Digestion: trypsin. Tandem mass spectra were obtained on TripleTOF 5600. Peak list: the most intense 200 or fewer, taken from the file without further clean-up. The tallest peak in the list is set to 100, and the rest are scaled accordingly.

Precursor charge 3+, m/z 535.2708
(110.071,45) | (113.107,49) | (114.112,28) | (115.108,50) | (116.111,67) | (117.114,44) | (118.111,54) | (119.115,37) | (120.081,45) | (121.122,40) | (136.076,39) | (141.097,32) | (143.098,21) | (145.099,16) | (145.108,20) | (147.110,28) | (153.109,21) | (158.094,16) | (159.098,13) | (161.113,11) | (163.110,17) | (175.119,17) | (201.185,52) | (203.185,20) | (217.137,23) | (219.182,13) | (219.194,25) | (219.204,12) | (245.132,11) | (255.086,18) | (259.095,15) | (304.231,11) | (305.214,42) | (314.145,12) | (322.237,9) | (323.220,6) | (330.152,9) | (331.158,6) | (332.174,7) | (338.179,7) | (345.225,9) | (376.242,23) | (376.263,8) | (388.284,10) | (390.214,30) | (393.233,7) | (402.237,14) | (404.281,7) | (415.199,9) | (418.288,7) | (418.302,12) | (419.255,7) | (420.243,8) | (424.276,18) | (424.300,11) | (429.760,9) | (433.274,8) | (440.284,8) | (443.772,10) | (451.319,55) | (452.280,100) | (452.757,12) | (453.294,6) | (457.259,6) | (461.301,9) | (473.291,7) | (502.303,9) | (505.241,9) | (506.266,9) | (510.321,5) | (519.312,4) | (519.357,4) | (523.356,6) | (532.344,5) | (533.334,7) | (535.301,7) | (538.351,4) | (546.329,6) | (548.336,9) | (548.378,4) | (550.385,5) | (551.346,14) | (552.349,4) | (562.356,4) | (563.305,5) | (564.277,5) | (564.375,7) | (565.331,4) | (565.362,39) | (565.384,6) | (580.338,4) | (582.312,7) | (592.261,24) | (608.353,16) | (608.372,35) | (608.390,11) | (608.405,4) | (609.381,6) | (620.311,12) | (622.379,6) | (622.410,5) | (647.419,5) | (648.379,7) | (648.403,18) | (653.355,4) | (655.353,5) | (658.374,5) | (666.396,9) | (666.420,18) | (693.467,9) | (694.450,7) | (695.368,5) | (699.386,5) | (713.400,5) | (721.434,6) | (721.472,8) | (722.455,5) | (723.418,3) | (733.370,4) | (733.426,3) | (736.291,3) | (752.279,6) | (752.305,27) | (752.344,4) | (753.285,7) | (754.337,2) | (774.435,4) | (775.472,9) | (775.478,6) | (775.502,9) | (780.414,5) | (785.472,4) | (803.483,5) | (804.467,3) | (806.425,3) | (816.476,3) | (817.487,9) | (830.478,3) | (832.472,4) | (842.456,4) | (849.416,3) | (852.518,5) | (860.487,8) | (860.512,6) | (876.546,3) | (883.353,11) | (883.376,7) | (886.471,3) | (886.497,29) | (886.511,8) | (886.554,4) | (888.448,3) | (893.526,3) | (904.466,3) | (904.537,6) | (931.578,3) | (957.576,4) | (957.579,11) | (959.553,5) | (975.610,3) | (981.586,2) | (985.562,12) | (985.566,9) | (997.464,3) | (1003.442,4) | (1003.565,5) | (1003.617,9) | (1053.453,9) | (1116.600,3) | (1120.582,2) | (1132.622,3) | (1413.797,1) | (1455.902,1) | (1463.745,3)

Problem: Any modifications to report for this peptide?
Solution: Yes, the following: an iTRAQ 8-plex tag on the N-terminus and carbamidomethylation on C6.

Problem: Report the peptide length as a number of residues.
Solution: Residues: 11.

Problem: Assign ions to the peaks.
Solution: y1 at 175.119; y3 at 390.214; y4 at 505.241; y5 at 592.261; y6 at 752.305; y7 at 883.353; y9 at 1053.453; b1 at 452.280; b2 at 551.346; b3 at 608.372; b4 at 721.472; y1-NH3 at 158.094; b2-H2O at 533.334; a2 at 523.356; a4 at 693.467; cleaved tag at 305.214; tag reporter at 113.107; tag reporter at 114.112; tag reporter at 115.108; tag reporter at 116.111; tag reporter at 117.114; tag reporter at 118.111; tag reporter at 119.115; tag reporter at 121.122; b2 M+1 at 552.349; b3 M+1 at 609.381

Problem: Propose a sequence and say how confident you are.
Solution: [iTRAQ8plex]-FVGLMC[Carbamidomethyl]SDQSR, confident

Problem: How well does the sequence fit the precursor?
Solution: A theoretical m/z of 535.2673 puts the error at +6.5 ppm.

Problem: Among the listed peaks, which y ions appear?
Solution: y1, y3, y4, y5, y6, y7 and y9.

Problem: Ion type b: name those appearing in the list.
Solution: b1, b2, b3 and b4.

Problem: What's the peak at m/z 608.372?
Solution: The ion observed at m/z 608.372 is b3. It represents the first 3 residues (FVG), charge 1+.